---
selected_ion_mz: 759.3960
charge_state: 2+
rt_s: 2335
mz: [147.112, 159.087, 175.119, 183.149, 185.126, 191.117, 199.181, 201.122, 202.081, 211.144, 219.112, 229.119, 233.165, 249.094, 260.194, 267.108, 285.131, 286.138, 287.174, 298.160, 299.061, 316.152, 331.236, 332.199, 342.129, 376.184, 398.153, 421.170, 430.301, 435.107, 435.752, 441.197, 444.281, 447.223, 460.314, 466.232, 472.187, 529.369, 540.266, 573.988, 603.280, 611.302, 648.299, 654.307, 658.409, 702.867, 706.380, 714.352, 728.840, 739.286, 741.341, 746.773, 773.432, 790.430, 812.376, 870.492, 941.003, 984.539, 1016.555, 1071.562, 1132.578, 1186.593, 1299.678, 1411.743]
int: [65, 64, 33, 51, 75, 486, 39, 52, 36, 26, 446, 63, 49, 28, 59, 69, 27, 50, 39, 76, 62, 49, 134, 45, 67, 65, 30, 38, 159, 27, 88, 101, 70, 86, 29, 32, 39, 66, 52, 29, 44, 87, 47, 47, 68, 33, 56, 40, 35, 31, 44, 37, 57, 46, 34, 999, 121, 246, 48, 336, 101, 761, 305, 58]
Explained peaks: 147.112 (y1), 185.126 (AL internal), 191.117 (a2), 201.122 (ID-CO internal), 202.081 (SN internal), 219.112 (b2), 229.119 (ID internal), 260.194 (y2), 316.152 (IDS internal), 331.236 (y3), 332.199 (b3), 342.129 (PDE internal), 376.184 (FID internal), 430.301 (y4), 435.752 (y8^2), 441.197 (PDEV internal), 447.223 (b4), 529.369 (y5), 540.266 (PDEVV internal), 611.302 (PDEVVA internal), 648.299 (b6), 658.409 (y6), 773.432 (y7), 870.492 (y8), 984.539 (y9), 1071.562 (y10), 1186.593 (y11), 1299.678 (y12)
Suggested sequence: AFIDSNPDEVVALK
Confidence: very strong, 99%
Chemical formula: C68H108N16O23
Calculated monoisotopic mass: 1516.7773 Da
Matched intensity: 75%
Backbone bonds with an ion: 12 of 13

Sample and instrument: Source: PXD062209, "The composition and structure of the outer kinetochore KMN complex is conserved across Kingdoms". Sample origin: Arabidopsis thaliana. Sample conditions: material: cell suspension culture; extract: GSrhino affinity purification, on-bead digest. The peptides come from proteins digested with trypsin. Analysis was carried out on Q Exactive.